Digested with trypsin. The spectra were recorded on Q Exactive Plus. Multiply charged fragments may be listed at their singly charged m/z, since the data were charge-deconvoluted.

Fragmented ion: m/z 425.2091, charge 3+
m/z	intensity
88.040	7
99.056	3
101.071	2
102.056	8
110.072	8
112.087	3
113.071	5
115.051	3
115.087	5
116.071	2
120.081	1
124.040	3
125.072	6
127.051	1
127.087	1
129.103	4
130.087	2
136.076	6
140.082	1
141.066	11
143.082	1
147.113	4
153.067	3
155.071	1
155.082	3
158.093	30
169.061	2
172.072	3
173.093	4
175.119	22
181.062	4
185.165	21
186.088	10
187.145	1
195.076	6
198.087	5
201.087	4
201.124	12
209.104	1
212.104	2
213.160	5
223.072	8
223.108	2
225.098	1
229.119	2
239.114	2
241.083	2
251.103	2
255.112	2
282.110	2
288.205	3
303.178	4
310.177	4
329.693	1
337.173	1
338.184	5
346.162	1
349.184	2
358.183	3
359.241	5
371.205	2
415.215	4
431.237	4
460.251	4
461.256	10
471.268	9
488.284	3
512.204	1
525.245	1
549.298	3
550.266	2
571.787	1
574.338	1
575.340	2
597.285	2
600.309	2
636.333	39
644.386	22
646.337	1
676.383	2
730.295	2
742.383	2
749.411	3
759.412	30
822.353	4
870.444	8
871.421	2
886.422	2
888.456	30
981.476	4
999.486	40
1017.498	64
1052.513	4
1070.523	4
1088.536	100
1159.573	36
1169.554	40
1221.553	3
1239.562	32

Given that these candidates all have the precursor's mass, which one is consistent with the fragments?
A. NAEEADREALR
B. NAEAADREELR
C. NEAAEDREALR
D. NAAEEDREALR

Answer D: NAAEEDREALR.

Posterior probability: 99%
Fragment ions:
88.040,Imm-D
102.056,Imm-E
112.087,Imm-R-17
115.087,internal AA-28
143.082,internal AA
158.093,a2
169.061,b2-17
173.093,internal AE-28
175.119,y1
186.088,b2
201.087,internal AE
239.114,b3-18
288.205,y2
359.241,y3
371.205,y6-18^2
488.284,y4
644.386,y5
742.383,y6-17
759.412,y6
870.444,y7-18
871.421,y7-17
888.456,y7
999.486,y8-18
1017.498,y8
1070.523,y9-18
1088.536,y9
1159.573,y10